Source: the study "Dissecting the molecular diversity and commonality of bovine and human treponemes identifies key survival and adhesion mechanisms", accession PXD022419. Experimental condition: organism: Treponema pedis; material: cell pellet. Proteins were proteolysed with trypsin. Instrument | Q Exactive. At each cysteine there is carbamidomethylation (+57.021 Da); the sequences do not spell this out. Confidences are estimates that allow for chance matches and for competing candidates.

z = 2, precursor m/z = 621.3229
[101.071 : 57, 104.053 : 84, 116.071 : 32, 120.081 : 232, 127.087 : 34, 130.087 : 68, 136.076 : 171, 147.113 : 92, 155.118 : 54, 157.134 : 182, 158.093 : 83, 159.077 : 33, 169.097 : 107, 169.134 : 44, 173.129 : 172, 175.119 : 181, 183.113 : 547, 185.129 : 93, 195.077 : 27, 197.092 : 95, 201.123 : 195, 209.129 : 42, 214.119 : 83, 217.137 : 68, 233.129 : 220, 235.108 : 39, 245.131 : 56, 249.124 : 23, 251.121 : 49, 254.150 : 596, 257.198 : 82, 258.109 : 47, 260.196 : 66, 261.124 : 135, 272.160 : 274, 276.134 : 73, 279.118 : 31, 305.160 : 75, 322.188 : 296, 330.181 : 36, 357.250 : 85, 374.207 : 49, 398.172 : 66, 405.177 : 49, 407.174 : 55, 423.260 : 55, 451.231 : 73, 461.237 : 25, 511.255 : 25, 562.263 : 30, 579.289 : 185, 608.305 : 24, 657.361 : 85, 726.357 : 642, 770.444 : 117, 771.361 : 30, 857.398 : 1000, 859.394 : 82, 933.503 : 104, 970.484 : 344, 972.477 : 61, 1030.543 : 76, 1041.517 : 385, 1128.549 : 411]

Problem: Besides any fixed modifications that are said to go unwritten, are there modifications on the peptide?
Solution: No modification to report.

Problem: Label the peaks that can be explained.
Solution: y1 +R = 175.119, y2 +F = 322.188, y3 +E = 451.231, y4 +Q = 579.289, y5 +F = 726.357, y6 +M = 857.398, y7 +I = 970.484, y8 +A = 1041.517, y9 +S = 1128.549, b2 +LS = 201.123, b3 +A = 272.160, y1-NH3 = 158.093, y2-NH3 = 305.160, y4-NH3 = 562.263, b2-H2O = 183.113, b3-H2O = 254.150, a2 = 173.129, internal AI-CO = 157.134, internal SA = 159.077, internal AI = 185.129, internal IM-CO = 217.137, internal IM = 245.131, internal MF-CO = 251.121, internal QE = 258.109, internal FQ = 276.134, internal MF = 279.118, internal FQE = 405.177, internal MFQ = 407.174, Q immonium = 101.071, M immonium = 104.053, F immonium = 120.081

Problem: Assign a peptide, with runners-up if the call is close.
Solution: LSAIMFQEFR (0.99)